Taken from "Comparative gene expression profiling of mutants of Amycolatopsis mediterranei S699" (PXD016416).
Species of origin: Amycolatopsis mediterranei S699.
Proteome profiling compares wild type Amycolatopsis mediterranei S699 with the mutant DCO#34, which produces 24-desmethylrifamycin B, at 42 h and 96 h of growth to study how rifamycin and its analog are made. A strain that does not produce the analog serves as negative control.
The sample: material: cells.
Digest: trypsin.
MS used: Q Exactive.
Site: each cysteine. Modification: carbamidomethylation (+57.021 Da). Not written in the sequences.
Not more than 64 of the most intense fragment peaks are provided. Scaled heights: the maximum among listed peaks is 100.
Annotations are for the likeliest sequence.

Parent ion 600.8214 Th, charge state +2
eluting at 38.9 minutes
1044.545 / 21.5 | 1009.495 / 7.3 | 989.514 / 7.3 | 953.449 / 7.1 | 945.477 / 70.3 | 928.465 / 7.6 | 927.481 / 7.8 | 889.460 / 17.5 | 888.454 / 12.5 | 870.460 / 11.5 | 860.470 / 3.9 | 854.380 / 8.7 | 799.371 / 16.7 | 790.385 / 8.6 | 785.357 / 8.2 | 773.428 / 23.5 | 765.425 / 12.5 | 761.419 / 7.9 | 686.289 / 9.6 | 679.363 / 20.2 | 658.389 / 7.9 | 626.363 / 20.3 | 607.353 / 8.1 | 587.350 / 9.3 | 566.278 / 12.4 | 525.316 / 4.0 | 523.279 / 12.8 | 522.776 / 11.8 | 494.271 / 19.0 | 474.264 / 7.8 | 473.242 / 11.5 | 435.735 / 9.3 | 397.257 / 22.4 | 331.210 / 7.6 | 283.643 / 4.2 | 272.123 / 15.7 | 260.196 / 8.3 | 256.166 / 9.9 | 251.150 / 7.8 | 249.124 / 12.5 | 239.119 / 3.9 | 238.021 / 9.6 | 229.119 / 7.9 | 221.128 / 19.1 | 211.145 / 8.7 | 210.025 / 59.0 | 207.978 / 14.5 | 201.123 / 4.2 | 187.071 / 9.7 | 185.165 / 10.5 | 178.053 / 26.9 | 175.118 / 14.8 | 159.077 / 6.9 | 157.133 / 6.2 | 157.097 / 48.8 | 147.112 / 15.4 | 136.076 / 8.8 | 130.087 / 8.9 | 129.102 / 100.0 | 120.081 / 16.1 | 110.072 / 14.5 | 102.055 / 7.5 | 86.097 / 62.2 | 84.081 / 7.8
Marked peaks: [(84.081, "Imm-K-NH3"), (86.097, "Imm-L/I"), (110.072, "Imm-H"), (120.081, "Imm-F"), (129.102, "a2"), (130.087, "y1-NH3"), (147.112, "y1"), (157.097, "b2"), (221.128, "int. FT-CO"), (249.124, "int. FT"), (251.150, "int. HL"), (256.166, "b3"), (260.196, "y2"), (272.123, "int. VGD"), (397.257, "y3"), (473.242, "y8^2"), (522.776, "y9^2"), (523.279, "y9^2 iso1"), (525.316, "y4"), (626.363, "y5"), (773.428, "y6"), (888.454, "y7"), (945.477, "y8"), (1044.545, "y9")]
Match: GVVGDFTQHLK
Est. probability: 99%
Alternative assignments: none
Mods: none; Formula: C54H85N15O16; Monoisotopic mass: 1199.6299 Da; Precursor mass error: -1.4 ppm; Bond coverage: 9 of 10; Protein: Histidine N-alpha-methyltransferase (egtD, A0A9R0UA68); Location: 138-148; Species: Amycolatopsis mediterranei; Neutral mass: 1199.628 Da
Another precursor seems to contribute: RHNSALLDEGTLYVGR (3+, m/z 600.98): y1 175.118, y3 331.210, y4 494.271, b5 566.278, y5 607.353, b6 679.363, y7 765.425, y9 1009.495